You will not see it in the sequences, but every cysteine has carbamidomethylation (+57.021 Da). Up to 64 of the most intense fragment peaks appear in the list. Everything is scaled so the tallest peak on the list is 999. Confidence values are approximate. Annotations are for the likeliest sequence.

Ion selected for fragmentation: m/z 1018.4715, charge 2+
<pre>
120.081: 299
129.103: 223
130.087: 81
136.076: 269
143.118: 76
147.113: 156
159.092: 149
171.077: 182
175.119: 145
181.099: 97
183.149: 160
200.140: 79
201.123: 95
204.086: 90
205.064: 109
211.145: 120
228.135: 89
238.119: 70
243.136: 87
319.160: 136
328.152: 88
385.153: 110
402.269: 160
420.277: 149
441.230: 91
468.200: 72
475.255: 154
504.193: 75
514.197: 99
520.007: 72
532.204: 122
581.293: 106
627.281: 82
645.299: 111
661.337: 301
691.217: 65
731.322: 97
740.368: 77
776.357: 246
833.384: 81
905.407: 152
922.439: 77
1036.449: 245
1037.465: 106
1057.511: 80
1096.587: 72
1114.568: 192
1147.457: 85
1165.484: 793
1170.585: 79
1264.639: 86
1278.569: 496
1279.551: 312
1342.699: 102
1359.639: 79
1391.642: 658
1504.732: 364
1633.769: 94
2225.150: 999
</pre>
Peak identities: y1-18 129.10, y1-17 130.09, y1 147.11, W immonium 159.09, b2 205.06, b3-64 238.12, int. EL 243.14, y3 319.16, int. PTE 328.15, b4-18 385.15, y4 475.26, b5-18 514.20, b5 532.20, b6-64 581.29, b6-18 627.28, b6 645.30, y5 661.34, b7-18 740.37, y6 776.36, y7 905.41, y8 1036.45, y9-18 1147.46, y9 1165.48, y10 1278.57, y11 1391.64, y12 1504.73, y13 1633.77
Hits:
* M(+15.99)GPTELLIEMEDWK(+27.99)GDK	good
Elemental formula: C88H138N20O31S2
Monoisotopic mass: 2034.9278 Da
Matched intensity: 53%
Backbone bonds with an ion: 13 of 16
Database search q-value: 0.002
Source protein: Fibrinogen beta chain (FGB, P02675)
Order not shown by the fragments: M1-G2, P3-T4, G15-D16

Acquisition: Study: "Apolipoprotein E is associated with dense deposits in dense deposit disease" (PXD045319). This sample is of Homo sapiens origin. The study compares the glomerular proteome of two forms of C3 glomerulopathy, dense deposit disease and C3 glomerulonephritis, to explain why deposits appear dense only in dense deposit disease. Glomeruli were laser-microdissected from kidney biopsies of patient cases and controls and analysed by label-free LC-MS/MS. Digestion was done with trypsin.